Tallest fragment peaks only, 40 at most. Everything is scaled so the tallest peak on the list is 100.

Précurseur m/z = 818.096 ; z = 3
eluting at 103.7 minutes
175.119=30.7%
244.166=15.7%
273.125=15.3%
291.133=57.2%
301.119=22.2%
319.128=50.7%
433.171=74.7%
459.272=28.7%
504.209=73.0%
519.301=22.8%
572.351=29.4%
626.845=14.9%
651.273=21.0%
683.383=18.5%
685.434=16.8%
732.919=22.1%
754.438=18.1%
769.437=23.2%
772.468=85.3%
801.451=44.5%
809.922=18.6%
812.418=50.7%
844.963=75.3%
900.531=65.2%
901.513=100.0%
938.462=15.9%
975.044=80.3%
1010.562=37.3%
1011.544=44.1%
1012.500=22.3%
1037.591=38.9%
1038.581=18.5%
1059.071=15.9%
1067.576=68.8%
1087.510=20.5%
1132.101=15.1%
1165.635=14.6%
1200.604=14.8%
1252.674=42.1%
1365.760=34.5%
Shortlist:
1. (ac)-FENAFLSHVISQHQSLLGNIR: 65%
Neutral mass: 2451.266 Da
Peak annotations: [(175.119, "y1"), (459.272, "y4"), (572.351, "y5"), (685.434, "y6"), (772.468, "y7"), (900.531, "y8"), (1037.591, "y9"), (519.301, "y9^2"), (1165.635, "y10"), (1252.674, "y11"), (626.845, "y11^2"), (1365.760, "y12"), (683.383, "y12^2"), (732.919, "y13^2"), (801.451, "y14^2"), (844.963, "y15^2"), (901.513, "y16^2"), (975.044, "y17^2"), (1010.562, "y18^2"), (1067.576, "y19^2"), (1132.101, "y20^2"), (319.128, "b2"), (433.171, "b3"), (504.209, "b4"), (651.273, "b5"), (1087.510, "b9"), (1200.604, "b10"), (1059.071, "y19-NH3^2"), (301.119, "b2-H2O"), (291.133, "a2"), (812.418, "precursor-NH3^3")]

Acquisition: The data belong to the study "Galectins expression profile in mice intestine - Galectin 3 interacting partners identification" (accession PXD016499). The sample was obtained from Mus musculus. The proteins were cleaved with trypsin. Which fragmentation method? HCD.